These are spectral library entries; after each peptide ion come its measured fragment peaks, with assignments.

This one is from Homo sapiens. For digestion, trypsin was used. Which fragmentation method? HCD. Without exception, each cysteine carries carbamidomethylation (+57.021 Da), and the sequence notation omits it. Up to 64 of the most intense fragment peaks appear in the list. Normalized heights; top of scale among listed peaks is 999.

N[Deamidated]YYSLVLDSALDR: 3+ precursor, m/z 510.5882
129.102;112
131.081;42 (int SA-CO)
136.076;302 (Imm-Y)
158.092;41 (y1-NH3)
159.076;37 (int SA)
173.128;48 (int SL-CO)
175.071;46 (int DS-CO)
175.119;410 (y1)
185.055;38 (int DS-H2O)
185.165;77
201.123;120 (int SL)
203.066;38 (int DS)
226.118;89
229.118;172 (int LD)
233.092;115
244.129;66
251.102;495 (a2)
256.093;62 (int DSA-H2O)
273.119;97 (y2-NH3)
274.102;39 (int DSA)
279.097;145 (b2)
290.145;154 (y2)
300.191;48 (int SLV)
346.175;150 (int YSL-H2O)
348.120;73
364.186;62 (int YSL)
373.186;42
386.203;64 (y3-NH3)
391.197;65
396.156;43
397.140;42
403.229;491 (y3)
416.179;56
433.211;50
442.161;71 (b3)
455.967;43
461.203;277
474.267;354 (y4)
479.968;60
496.995;121
507.975;117
522.975;76
529.193;84 (b4)
543.288;39 (y5-H2O)
560.274;58
561.299;861 (y5)
568.387;256
568.888;597
579.249;39
596.269;81
614.283;86 (a5)
624.266;274 (b5-H2O)
641.922;88
642.276;130 (b5)
642.421;341
658.313;185 (y6-H2O)
676.325;999 (y6)
678.323;61
713.349;50 (a6)
723.333;91 (b6-H2O)
741.345;106 (b6)
771.398;139 (y7-H2O)
789.409;450 (y7)
888.481;57 (y8)
Confidence in the match: 99%

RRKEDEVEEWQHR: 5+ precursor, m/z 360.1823
102.055;222 (Imm-E)
110.072;84 (Imm-H)
120.081;64
129.066;51
129.102;95
130.050;52
130.065;89
136.076;109
137.116;96
159.092;405 (Imm-W)
175.119;308 (y1)
183.113;90
187.087;54
201.123;53
205.135;48
213.087;52
229.131;152 (b5+++)
231.098;85 (int EE-CO)
241.082;71 (int EE-H2O)
247.145;316
259.093;57 (int EE)
262.812;91
270.124;52
283.827;75
285.677;49 (b4++)
289.831;327
295.835;999
298.119;52
305.146;110 (y4-NH3++)
307.198;79
312.178;498 (y2)
313.662;146 (y4++)
320.189;57
334.186;102 (b5-H2O++)
334.680;80 (b5-NH3++)
341.193;58
343.191;726 (b5++)
356.579;89 (prec-H2O^5)
356.779;93 (prec-NH3^5)
356.981;47 (prec-NH3^5 isotope)
369.177;280 (y5-H2O++)
370.218;89
378.183;105 (y5++)
385.204;48
393.715;226
398.707;78 (b6-H2O++)
407.712;899 (b6++)
423.211;178 (y3-NH3)
424.694;89
425.187;131
431.932;129
433.699;619 (y6-H2O++)
434.692;75
440.237;343 (y3)
442.704;205 (y6++)
443.251;113
457.246;165 (b7++)
512.762;56 (b8-H2O++)
521.767;86 (b8++)
577.286;51 (b9-H2O++)
586.288;64 (b9++)
609.290;49 (y4-NH3)
626.316;260 (y4)
755.360;66 (y5)
Confidence in the match: 99%

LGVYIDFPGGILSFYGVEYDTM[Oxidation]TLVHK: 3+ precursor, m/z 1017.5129
110.071;166 (Imm-H)
120.081;397 (Imm-F)
129.102;171 (y1-H2O)
136.076;999 (Imm-Y)
171.113;206 (b2)
212.103;263 (int PGG)
225.159;239
235.143;122 (int VY-CO)
249.159;409 (int YI-CO)
263.138;135 (int VY)
266.161;277 (y2-H2O)
270.181;876 (b3)
277.154;244 (int YI)
284.171;549 (y2)
297.192;513
320.160;407 (int GVY)
325.186;556 (int PGGI)
334.176;121
338.243;128
383.236;222 (y3)
388.223;141
392.181;485 (int YID)
394.209;123
405.249;570 (a4)
410.276;184
433.248;512 (b4)
438.270;435 (int PGGIL)
507.292;226
518.334;252 (a5)
525.303;194 (int PGGILS)
530.260;128
532.276;147
535.289;145
541.276;169
546.331;124 (b5)
548.269;121
587.278;127
597.370;159 (y5)
654.360;183
661.356;178 (b6)
672.370;211
695.339;220
700.365;148
781.454;166 (y7-CH4SO)
808.425;267 (b7)
835.434;140
845.453;327 (y7)
960.477;360 (y8)
991.523;146
1059.543;191 (y9-CH4SO)
1090.056;297 (y20-CH4SO++)
1122.055;955 (y20++)
1132.599;157 (b11)
1188.588;227 (y10-CH4SO)
1195.589;206 (y21++)
1252.586;546 (y10)
1344.679;262 (y12-CH4SO)
1351.653;155 (y11)
1408.675;606 (y12)
1507.738;160 (y13-CH4SO)
1571.739;373 (y13)
1718.818;150 (y14)
1805.836;235 (y15)
1918.918;124 (y16)
Confidence in the match: 99%

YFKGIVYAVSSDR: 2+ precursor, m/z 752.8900
120.081;107 (Imm-F)
129.102;573
136.076;223 (Imm-Y)
141.102;17
158.093;24 (y1-NH3)
168.113;27
171.113;18 (int GI)
173.128;32
175.105;23
175.119;346 (y1)
183.149;21
186.124;20 (int KG)
187.145;46
197.165;20
231.150;19
233.165;21
270.181;20 (int GIV)
271.210;19
276.170;117 (int FK)
281.198;17
282.180;18
283.144;387 (a2)
285.193;19
289.154;16
299.207;64 (int KGI)
303.113;17
311.139;64 (b2)
327.201;16
334.175;29 (int VYA)
361.188;24
377.176;19 (y3)
398.275;105 (int KGIV)
404.195;16
433.249;17
446.276;17 (int FKGI)
447.183;53 (y4-NH3)
462.269;19
464.210;148 (y4)
476.287;16
478.244;27 (b4-H2O)
496.257;183 (b4)
545.340;18
554.303;84
556.323;96
557.318;25
561.340;49
563.280;115 (y5)
581.344;58 (a5)
589.316;28 (y11-NH3++)
597.827;245 (y11++)
609.335;101 (b5)
617.292;19 (y6-NH3)
634.316;307 (y6)
708.407;55 (b6)
731.443;26
779.368;23 (y7-H2O)
783.452;22
797.377;685 (y7)
896.445;793 (y8)
1009.528;183 (y9)
1066.551;999 (y10)
1076.522;18
1194.646;159 (y11)
1497.826;19
Confidence in the match: 99%